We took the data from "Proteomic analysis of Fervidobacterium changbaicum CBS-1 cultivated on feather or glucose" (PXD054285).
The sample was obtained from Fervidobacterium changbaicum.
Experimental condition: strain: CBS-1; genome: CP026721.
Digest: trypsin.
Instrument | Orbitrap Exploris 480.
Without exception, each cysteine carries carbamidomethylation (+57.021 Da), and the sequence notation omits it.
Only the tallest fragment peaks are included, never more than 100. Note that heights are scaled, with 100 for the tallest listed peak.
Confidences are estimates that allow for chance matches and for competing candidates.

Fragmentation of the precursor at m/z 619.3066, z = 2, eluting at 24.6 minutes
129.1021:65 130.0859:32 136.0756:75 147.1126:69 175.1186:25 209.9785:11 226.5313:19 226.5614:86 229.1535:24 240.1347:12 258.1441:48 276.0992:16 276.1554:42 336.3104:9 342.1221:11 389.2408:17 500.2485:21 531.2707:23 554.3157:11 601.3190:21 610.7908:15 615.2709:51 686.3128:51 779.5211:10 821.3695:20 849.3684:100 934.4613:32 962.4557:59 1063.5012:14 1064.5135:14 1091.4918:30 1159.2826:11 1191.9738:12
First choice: REVDDAYLEK 99%
Modified residues: none | Intensity explained: 69% | Bonds covered: 6 of 9 | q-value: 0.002 | Source protein: Glutamate--tRNA ligase (gltX, A0ABX5QQB2) | Organism: Fervidobacterium changbaicum | Observed mass: 1236.599 Da | Peptide ends: one end was not made by the enzyme
Peak identities: b7 = 849.3684 | imm Y = 136.0756 | y1 = 147.1126 | y1-H2O = 129.1021 | b8 = 962.4557 | b6 = 686.3128 | b5 = 615.2709 | y2-H2O = 258.1441 | y2 = 276.1554 | y8-H2O = 934.4613 | y1-NH3 = 130.0859 | b9 = 1091.4918 | b4 = 500.2485 | y3 = 389.2408 | p-NH3++ = 610.7908 | y9-H2O M+1 = 1064.5135 | y9-H2O = 1063.5012